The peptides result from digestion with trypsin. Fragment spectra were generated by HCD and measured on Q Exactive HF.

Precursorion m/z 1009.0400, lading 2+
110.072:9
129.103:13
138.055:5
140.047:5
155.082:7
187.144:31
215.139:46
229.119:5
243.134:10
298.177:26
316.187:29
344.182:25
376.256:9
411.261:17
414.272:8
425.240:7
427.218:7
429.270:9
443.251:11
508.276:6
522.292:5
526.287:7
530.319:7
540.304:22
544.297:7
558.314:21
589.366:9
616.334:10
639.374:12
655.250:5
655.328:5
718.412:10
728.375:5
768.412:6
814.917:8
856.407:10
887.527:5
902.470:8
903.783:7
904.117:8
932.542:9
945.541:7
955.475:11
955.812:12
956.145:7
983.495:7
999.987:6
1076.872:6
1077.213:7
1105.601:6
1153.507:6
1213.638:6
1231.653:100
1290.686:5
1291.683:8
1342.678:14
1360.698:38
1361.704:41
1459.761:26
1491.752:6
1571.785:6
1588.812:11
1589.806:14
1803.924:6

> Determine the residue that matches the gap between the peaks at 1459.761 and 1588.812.
A difference of 129.051 is observed; it matches glutamate (E), residue mass 129.043.

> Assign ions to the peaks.
376.256 y3 +KTK, 589.366 y5 +NV, 718.412 y6 +E, 932.542 y8 +TI, 1231.653 y11 +PSD, 616.334 y11^2, 1360.698 y12 +E, 1459.761 y13 +V, 1588.812 y14 +E, 215.139 b2 +TI, 316.187 b3 +T, 429.270 b4 +L, 558.314 b5 +E, 129.103 y1-H2O, 1213.638 y11-H2O, 1342.678 y12-H2O, 1571.785 y14-NH3, 298.177 b3-H2O, 411.261 b4-H2O, 540.304 b5-H2O, 639.374 b6-H2O, 768.412 b7-H2O, 187.144 a2, 530.319 a5, 229.119 internal-EV, 243.134 internal-LE, 344.182 internal-TLE, 443.251 internal-TLEV, 1361.704 y12 iso1, 1589.806 y14 iso1

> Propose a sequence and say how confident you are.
{"TITLEVEPSDTIENVKTK": "confident"}

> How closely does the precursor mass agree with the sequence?
Referenced to the computed m/z of 1009.0386, the error is +1.4 ppm.

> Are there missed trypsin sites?
n = 1; after K16.

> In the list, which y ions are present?
y3, y5, y6, y8, y11, y12, y13 and y14.

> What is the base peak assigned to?
The identity of the m/z 1231.653 peak is y11: the last 11 residues (PSDTIENVKTK), charge 1+.